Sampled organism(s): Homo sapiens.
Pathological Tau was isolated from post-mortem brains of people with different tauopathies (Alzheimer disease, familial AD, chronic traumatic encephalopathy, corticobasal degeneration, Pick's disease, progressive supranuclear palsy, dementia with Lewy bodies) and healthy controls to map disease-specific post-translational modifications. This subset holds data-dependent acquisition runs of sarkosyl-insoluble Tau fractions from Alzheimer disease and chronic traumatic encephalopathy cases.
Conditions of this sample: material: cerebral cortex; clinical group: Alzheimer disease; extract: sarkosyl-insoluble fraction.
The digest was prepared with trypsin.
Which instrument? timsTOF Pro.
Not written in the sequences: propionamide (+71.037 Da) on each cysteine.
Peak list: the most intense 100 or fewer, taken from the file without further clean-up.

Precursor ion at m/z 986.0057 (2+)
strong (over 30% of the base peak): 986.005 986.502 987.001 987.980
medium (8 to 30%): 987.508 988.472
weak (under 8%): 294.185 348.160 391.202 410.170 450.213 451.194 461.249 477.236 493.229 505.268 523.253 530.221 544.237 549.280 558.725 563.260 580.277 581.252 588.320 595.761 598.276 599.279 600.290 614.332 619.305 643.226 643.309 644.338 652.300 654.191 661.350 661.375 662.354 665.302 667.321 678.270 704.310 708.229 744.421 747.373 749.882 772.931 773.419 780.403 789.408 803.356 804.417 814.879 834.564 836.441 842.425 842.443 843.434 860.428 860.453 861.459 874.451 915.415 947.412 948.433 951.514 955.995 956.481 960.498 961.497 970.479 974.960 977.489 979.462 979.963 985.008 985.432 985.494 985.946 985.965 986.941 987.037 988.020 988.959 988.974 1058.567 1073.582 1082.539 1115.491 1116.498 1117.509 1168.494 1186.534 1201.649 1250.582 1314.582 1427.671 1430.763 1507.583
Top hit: [-17.0265]-QNTTLGATQLSERPACVK
Conf.: highly likely, 90%
Not ruled out: none found
PTMs: cyclisation to pyroglutamate on the N-terminus
Precursor error: +3.9 ppm
Intensity explained: 60%
From protein: Phosphatidylinositol 4-kinase alpha (PI4KA, P42356)
Residues: 1116-1133
Species: Homo sapiens
Observed mass: 1969.997 Da
Residues whose order the peaks leave open: Q1-L5, A7-T8, S11-E12, P14-K18
Peak labels:
- b4-H2O, 410.170
- b5-H2O, 523.253
- b6-H2O, 580.277
- b6-NH3, 581.252
- y5, 588.320
- b6, 598.276
- b7-NH3, 652.300
- y6, 744.421
- y8, 960.498
- y8 M+1, 961.497
- parent-NH3++, 977.489
- parent++, 986.005
- parent++ M+1, 986.502
- parent++ M+2, 987.001
- parent++ M+3, 987.508
- y9, 1073.582
- y10, 1201.649
- y13, 1430.763